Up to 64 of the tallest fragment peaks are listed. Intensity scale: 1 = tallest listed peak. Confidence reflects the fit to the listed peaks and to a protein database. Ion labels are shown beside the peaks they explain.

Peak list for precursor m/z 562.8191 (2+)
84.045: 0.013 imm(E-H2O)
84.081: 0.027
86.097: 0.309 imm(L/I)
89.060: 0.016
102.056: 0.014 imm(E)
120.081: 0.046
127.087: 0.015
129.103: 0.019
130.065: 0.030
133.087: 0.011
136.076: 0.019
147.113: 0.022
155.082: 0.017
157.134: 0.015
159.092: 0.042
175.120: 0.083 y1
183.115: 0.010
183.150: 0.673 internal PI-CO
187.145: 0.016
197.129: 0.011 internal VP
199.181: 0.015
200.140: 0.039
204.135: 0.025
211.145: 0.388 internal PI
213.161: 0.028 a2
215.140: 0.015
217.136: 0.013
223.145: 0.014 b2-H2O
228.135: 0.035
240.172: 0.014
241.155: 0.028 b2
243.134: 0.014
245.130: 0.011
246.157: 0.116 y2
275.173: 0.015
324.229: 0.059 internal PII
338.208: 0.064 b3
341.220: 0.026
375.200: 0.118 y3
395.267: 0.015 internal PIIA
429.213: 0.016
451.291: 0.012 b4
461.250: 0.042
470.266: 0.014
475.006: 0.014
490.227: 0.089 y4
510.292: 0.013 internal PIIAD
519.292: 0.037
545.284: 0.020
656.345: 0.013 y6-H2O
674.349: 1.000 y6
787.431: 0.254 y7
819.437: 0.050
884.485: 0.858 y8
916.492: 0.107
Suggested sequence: [Formyl]-LVPIIADEAR
Estimated probability: 85%
Close rivals: anything else, 15%
Chemical formula: C50H85N13O16
Monoisotopic mass: 1123.6237 Da
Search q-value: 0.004

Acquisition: Sample origin: Enterobacter cloacae. Conditions of this sample: strain: ATCC 23355; material: cell lysate; extract: streptavidin enrichment of click-labelled proteins. Proteins were cut into peptides with trypsin. Spectra from Q Exactive Plus. These are deconvoluted peaks, so an ion of higher charge, the precursor included, can appear at its 1+ m/z.